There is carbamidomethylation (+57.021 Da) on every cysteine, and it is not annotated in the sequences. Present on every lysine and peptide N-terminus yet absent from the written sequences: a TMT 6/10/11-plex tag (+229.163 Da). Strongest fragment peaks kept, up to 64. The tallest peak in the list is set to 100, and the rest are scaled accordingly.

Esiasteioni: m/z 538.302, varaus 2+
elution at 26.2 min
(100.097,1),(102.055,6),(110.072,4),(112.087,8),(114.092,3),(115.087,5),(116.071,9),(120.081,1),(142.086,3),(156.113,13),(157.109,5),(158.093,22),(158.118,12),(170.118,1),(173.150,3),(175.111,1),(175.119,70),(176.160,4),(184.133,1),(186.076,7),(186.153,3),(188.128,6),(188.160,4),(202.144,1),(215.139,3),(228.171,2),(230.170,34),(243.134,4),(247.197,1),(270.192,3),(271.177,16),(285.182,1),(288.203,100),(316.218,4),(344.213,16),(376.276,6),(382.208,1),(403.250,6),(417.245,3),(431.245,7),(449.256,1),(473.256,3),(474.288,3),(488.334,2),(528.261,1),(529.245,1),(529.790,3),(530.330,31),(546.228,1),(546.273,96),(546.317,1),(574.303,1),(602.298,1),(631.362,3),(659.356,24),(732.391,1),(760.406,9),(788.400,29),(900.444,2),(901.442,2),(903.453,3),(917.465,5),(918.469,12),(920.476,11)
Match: NSDIELR (tentative) or NSDLELR (tentative)
Leucine and isoleucine cannot be told apart here.
Explained peaks under the best match: 175.119 [y1+]; 288.203 [y2+]; 417.245 [y3+]; 530.330 [y4+]; 732.391 [y6+]; 344.213 [b1+]; 431.245 [b2+]; 546.273 [b3+]; 659.356 [b4+]; 788.400 [b5+]; 157.109 [y1-H2O+]; 158.093 [y1-NH3+]; 270.192 [y2-H2O+]; 271.177 [y2-NH3+]; 528.261 [b3-H2O+]; 529.245 [b3-NH3+]; 316.218 [a1+]; 403.250 [a2+]; 631.362 [a4+]; 760.406 [a5+]; 529.790 [parent-NH3++]; 215.139 [int. IE-CO]; 243.134 [int. IE]; 102.055 [immonium E]; 112.087 [immonium R-NH3]; 230.170 [intact tag]

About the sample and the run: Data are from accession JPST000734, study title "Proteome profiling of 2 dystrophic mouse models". The sample comes from Mus musculus. The sample: strain: C57BL/6 background; material: tibialis anterior muscle; health: mixed: healthy and Duchenne muscular dystrophy models; time: 80 weeks of age; multiplexed genotypes: wild type, mdx, mdx52 (3 mice each); fraction: IEF fraction 35. Protease used: trypsin. Setup: Q Exactive, HCD.